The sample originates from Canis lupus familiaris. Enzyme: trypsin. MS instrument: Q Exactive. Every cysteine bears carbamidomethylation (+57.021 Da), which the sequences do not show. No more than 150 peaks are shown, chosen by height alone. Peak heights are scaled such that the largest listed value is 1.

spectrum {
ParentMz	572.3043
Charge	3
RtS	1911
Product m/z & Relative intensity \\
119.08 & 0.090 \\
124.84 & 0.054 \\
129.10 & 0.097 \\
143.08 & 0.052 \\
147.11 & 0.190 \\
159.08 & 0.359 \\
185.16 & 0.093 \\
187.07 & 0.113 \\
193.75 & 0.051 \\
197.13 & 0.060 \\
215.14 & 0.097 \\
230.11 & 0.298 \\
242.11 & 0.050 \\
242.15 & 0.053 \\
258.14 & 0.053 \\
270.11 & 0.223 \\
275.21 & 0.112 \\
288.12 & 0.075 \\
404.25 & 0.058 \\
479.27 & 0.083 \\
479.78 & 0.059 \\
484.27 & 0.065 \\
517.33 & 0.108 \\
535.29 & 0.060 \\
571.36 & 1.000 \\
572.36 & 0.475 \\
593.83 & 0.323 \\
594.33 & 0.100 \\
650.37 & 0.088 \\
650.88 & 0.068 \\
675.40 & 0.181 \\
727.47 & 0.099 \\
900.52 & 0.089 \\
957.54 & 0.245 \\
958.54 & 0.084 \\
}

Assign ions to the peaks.
147.11 y1 +K, 275.21 y2 +K, 404.25 y3 +E, 517.33 y4 +I, 675.40 y6 +SA, 900.52 y8 +PQ, 957.54 y9 +G, 479.27 y9 2+, 593.83 y11 2+ +TQ, 650.37 y12 2+ +I, 187.07 b2 +DA, 288.12 b3 +T, 129.10 y1-H2O, 270.11 b3-H2O, 159.08 a2, 197.13 internal IT-H2O, 215.14 internal IT, 230.11 internal TQ, 242.15 internal QI, 258.14 internal EK, 594.33 y11 2+ 13C, 958.54 y9 13C

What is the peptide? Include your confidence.
DATQITQGPQSAIEKK
Confidence in the match: 0.99
Other candidates: none in contention

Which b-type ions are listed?
b2 and b3.

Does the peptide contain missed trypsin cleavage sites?
1: after K15.

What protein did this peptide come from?
Neural cell adhesion molecule L1 (L1CAM, A0A8P0TCY1), residues 691 to 706.